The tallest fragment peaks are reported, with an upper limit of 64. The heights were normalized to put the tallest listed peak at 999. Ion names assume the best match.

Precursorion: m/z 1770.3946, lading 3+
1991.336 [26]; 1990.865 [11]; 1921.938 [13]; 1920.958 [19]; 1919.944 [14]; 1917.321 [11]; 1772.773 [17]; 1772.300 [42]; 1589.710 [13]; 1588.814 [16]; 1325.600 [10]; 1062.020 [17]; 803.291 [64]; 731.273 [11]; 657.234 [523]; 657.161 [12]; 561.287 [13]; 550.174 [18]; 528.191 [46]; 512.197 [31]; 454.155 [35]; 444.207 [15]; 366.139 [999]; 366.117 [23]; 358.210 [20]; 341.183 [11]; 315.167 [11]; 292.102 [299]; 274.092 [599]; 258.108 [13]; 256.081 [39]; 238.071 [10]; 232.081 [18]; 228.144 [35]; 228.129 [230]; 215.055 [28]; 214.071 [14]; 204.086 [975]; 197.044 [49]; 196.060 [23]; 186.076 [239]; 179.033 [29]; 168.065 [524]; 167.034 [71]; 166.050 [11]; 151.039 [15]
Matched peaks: 168.07 (HexNAc-2H2O); 186.08 (HexNAc-H2O); 204.09 (HexNAc); 258.11 (int. QE); 274.09 (NeuAc-H2O); 292.10 (NeuAc); 315.17 (b3); 341.18 (y3-NH3); 358.21 (y3); 366.14 (HexHexNAc); 444.21 (b4); 512.20 (HexHexNAcFuc); 528.19 (Hex2HexNAc); 657.23 (HexHexNAcNeuAc); 1062.02 (Y1++); 1325.60 (Y4++); 1919.94 (Y0); 1920.96 (Y0 isotope)
Possible identities:
1) SVQEIQATFFYFTPNK, glycosylated (about 3389 Da of glycan, composition uncertain) (90%)
Neutral mass: 5308.162 Da

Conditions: Conditions of this sample: material: serum. Digestion of the proteins employed trypsin. Note that fragmentation was by HCD.